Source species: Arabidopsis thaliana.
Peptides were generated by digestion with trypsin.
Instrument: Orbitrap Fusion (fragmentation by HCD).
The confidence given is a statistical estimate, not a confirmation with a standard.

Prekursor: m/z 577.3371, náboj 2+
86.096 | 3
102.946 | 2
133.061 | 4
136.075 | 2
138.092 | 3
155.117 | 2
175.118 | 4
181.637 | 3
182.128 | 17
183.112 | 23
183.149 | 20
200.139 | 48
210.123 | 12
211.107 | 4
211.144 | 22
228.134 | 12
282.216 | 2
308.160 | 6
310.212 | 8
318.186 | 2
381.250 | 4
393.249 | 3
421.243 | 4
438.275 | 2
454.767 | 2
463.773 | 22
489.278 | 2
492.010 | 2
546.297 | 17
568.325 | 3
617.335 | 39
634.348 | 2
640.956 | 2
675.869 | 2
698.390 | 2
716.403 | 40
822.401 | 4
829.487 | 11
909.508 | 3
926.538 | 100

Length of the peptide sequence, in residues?
Residues: 11.

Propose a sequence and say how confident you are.
QVPLVAGTVNR
Confidence: very high, 99%

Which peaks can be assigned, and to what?
m/z 175.12: y1 +R
m/z 489.28: y4 +TVN
m/z 546.30: y5 +G
m/z 617.34: y6 +A
m/z 716.40: y7 +V
m/z 829.49: y8 +L
m/z 926.54: y9 +P
m/z 463.77: y9^2
m/z 228.13: b2 +QV
m/z 438.28: b4 +PL
m/z 698.39: y7-H2O
m/z 909.51: y9-NH3
m/z 454.77: y9-H2O^2
m/z 210.12: b2-H2O
m/z 211.11: b2-NH3
m/z 308.16: b3-NH3
m/z 421.24: b4-NH3
m/z 200.14: a2
m/z 183.15: PL-CO internal
m/z 211.14: PL internal
m/z 310.21: VPL internal
m/z 381.25: PLVA internal
m/z 86.10: imm L/I

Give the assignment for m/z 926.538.
The peak at m/z 926.538 is assigned to y9, which represents the last 9 residues (PLVAGTVNR), charge 1+.